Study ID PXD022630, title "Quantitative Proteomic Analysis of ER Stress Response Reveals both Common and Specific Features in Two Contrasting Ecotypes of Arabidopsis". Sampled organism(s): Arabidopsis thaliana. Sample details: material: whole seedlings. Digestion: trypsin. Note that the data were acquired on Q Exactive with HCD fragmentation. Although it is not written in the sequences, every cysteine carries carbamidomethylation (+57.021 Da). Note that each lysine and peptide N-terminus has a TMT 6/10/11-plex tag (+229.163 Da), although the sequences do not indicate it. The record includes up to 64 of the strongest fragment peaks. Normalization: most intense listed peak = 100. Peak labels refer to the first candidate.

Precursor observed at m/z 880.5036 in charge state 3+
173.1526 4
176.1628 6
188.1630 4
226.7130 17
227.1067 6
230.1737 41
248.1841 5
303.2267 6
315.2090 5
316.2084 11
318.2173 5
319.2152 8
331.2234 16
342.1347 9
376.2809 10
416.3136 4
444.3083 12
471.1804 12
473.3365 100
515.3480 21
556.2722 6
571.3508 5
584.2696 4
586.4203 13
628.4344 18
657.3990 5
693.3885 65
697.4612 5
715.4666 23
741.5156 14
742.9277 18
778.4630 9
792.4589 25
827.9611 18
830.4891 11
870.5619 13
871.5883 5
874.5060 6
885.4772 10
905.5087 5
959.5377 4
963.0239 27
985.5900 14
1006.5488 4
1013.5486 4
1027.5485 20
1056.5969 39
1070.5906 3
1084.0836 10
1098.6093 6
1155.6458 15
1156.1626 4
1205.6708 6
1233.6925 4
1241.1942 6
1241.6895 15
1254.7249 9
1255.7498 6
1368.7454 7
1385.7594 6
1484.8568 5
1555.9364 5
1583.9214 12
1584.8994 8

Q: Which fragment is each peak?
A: y1 (376.28), y2 (473.34), y3 (586.42), y4 (715.47), y5 (830.49), y6 (959.54), y7 (1056.60), y8 (1155.65), y9 (1254.72), y12++ (827.96), y13++ (885.48), y15++ (1006.55), y17++ (1098.61), b1 (331.22), b2 (444.31), b3 (515.35), b4 (628.43), b5 (741.52), b6 (870.56), b7 (985.59), b8++ (571.35), b10 (1385.76), b10++ (693.39), b11 (1484.86), b11++ (742.93), b12 (1583.92), b12++ (792.46), b14++ (905.51), b15++ (963.02), b16++ (1027.55), b17++ (1084.08), y4-H2O (697.46), b10-NH3 (1368.75), a1 (303.23), a2 (416.31), prec-H2O+++ (874.51), internal PE (227.11), internal PED (342.13), internal PEDE (471.18), internal PEDEL (584.27), tag ion (230.17), b12 M+1 (1584.90)

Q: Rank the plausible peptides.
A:
1. TLAILEDREDVVPEDELPK [0.99]

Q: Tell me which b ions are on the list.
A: b1, b2, b3, b4, b5, b6, b7, b8, b10, b11, b12, b14, b15, b16 and b17.